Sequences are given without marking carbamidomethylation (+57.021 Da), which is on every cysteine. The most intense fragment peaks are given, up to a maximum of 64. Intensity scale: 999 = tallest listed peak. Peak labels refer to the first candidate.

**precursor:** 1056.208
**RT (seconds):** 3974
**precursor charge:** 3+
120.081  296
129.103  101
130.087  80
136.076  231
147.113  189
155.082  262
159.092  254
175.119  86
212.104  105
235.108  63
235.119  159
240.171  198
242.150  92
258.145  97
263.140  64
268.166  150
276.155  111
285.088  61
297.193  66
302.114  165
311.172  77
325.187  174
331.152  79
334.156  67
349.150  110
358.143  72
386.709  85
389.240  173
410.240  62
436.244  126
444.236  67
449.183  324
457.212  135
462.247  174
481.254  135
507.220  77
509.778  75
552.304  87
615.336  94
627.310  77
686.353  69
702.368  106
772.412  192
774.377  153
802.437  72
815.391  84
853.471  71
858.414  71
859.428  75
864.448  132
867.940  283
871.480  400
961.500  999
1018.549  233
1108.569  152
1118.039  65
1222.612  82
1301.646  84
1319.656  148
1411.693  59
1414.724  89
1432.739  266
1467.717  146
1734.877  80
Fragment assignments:
y8	961.500
b8	871.480
internal-FWD	449.183
immonium F	120.081
y16++	867.940
b12	1432.739
internal-PG	155.082
immonium W	159.092
b9	1018.549
immonium Y	136.076
b7	772.412
y1	147.113
b4	462.247
internal-PNI	325.187
y3	389.240
internal-WD	302.114
b2	235.119
y9	1108.569
internal-LPG	268.166
b11	1319.656
y13	1467.717
y8++	481.254
y7	864.448
b8++	436.244
y2	276.155
internal-PN	212.104
y1-H2O	129.103
y2-H2O	258.145
b12-H2O	1414.724
y4	552.304
b7++	386.709
b11-H2O	1301.646
y10	1222.612
y16	1734.877
y1-NH3	130.087
b3-H2O	331.152
internal-PNV	311.172
y16-NH3++	859.428
b9++	509.778
b8-H2O	853.471
internal-PPNTYL	686.353
b4-H2O	444.236
internal-FW	334.156
internal-PNVV	410.240
Rank 1: HPNIPNVVFWDLPGIGSTNFPPNTYLEK - high, 99%
PTMs: none; Monoisotopic mass: 3165.5924 Da; Cleavages seen: 16 of 27; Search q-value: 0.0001; Protein's organism: Mus musculus; Residues the ladder does not order: H1-P2, N3-I4, P5-V7, W10-D11, P13-I15, G16-T18, P22-T24

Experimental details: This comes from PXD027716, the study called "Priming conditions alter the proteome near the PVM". Source species: Mus musculus. Sample conditions: strain: T. gondii ME49 expressing GFP and luciferase; material: bone marrow-derived dendritic cells; treatment: Toxoplasma gondii infection; time: 2 h post-infection. The peptides result from digestion with trypsin. Instrument: Q Exactive HF, HCD.